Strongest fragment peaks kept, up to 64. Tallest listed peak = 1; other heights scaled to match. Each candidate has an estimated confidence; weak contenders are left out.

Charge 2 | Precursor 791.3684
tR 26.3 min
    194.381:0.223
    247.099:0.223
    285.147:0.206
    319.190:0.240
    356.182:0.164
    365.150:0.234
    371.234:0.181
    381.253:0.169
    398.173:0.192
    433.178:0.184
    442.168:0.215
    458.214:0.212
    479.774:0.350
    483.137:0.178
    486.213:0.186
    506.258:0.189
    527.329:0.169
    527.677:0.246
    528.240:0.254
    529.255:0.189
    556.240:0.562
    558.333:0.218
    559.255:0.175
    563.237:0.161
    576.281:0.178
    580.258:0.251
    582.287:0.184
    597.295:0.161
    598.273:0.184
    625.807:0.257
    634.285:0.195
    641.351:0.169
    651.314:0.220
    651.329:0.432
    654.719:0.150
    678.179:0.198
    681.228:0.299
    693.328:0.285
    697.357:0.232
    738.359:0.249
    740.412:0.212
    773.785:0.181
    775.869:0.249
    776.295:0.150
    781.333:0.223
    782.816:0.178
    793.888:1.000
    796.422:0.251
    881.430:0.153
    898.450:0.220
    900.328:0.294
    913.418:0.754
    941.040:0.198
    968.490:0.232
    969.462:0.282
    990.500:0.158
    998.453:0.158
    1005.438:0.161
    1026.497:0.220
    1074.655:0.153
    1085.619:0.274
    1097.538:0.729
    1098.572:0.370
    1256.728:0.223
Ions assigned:
  913.42 y8
  1097.54 y10
  556.24 b5
  651.31 y6
  1026.50 y9
First choice: GTYYAIDFGGTNFR
ID confidence: 0.90
Mods: none
Molecular formula: C73H100N18O22
Error: -2.3 ppm
Matched intensity: 16%
Cleavages seen: 4 of 13
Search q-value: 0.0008
Precursor neutral mass: 1580.722 Da
Residues whose order the peaks leave open: G1-Y4, D7-F8, G9-R14

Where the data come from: The peptides result from digestion with trypsin. MS instrument: timsTOF Pro.